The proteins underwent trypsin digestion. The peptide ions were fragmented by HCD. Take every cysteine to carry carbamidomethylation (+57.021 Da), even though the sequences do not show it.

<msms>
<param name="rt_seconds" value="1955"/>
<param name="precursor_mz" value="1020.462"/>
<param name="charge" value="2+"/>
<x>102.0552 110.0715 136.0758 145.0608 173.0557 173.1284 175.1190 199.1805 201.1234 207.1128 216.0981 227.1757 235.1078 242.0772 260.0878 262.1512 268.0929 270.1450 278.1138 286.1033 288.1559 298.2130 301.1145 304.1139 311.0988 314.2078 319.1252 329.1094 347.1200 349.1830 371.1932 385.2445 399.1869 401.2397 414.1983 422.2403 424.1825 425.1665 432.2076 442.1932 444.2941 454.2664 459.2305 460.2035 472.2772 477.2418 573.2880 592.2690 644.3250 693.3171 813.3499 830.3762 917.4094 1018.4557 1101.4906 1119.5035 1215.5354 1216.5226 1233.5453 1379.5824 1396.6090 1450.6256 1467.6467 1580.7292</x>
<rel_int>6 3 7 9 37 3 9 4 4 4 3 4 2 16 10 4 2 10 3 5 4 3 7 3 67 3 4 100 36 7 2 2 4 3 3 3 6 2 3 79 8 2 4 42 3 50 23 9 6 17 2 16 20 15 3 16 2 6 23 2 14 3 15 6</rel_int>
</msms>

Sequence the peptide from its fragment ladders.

Precursor record: m/z 1020.462 | charge 2+ | neutral mass 2038.909 Da.

The y series is read from the C-terminus and starts from water plus a proton (19.018):
y1 175.1190: +156.1012 = R
y2 262.1512: +87.0322 = S
y3 349.1830: +87.0318 = S
y4 477.2418: +128.0588 = Q
y5 592.2690: +115.0272 = D
y6 693.3171: +101.0481 = T
y7 830.3762: +137.0591 = H
y8 917.4094: +87.0332 = S
y9 1018.4557: +101.0463 = T
y10 1119.5035: +101.0478 = T
y11 1233.5453: +114.0418 = N
y12 1396.6090: +163.0637 = Y
y13 1467.6467: +71.0377 = A
y14 1580.7292: +113.0825 = L/I
Subtracting the last y ion from MH+: 459.19 = a gap (residues unknown)

With a proton (1.007) as the starting point, the b ladder from the N-terminus reads:
b? 173.0557: +172.0484 = a gap, perhaps D + G
b? 260.0878: +87.0321 = S
b? 347.1200: +87.0322 = S
b? 460.2035: +113.0835 = L/I
b? 573.2880: +113.0845 = L/I
b? 644.3250: +71.0370 = A

These steps get as far as [gap 172.0484]SSLLAYNTTSHTDQSSR, leaving the gaps open. Each L may be isoleucine.

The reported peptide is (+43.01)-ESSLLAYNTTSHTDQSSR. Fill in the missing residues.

(+43.01)-E accounts for the 172.0484 gap (calc. 172.048).
Whole peptide: calculated 2038.919 Da, measured 2038.909.

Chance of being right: 99%
Fragment assignments:
y1 +R 175.1190
y2 +S 262.1512
y3 +S 349.1830
y4 +Q 477.2418
y5 +D 592.2690
y6 +T 693.3171
y7 +H 830.3762
y8 +S 917.4094
y9 +T 1018.4557
y10 +T 1119.5035
y11 +N 1233.5453
y12 +Y 1396.6090
y13 +A 1467.6467
y14 +L 1580.7292
b1 +(+43.01)-E 173.0557
b2 +S 260.0878
b3 +S 347.1200
b4 +L 460.2035
b5 +L 573.2880
b6 +A 644.3250
y4-H2O 459.2305
y7-NH3 813.3499
y10-H2O 1101.4906
y11-H2O 1215.5354
y11-NH3 1216.5226
y12-NH3 1379.5824
y13-NH3 1450.6256
b2-H2O 242.0772
b3-H2O 329.1094
b4-H2O 442.1932
a1 145.0608
a3 319.1252
a4 432.2076
SL-CO internal 173.1284
LL-CO internal 199.1805
SL internal 201.1234
AY-CO internal 207.1128
NT internal 216.0981
LL internal 227.1757
AY internal 235.1078
SSL-H2O internal 270.1450
YN internal 278.1138
SSL internal 288.1559
LLA internal 298.2130
SLL internal 314.2078
SLLA internal 385.2445
SSLL internal 401.2397
immonium E 102.0552
immonium H 110.0715
immonium Y 136.0758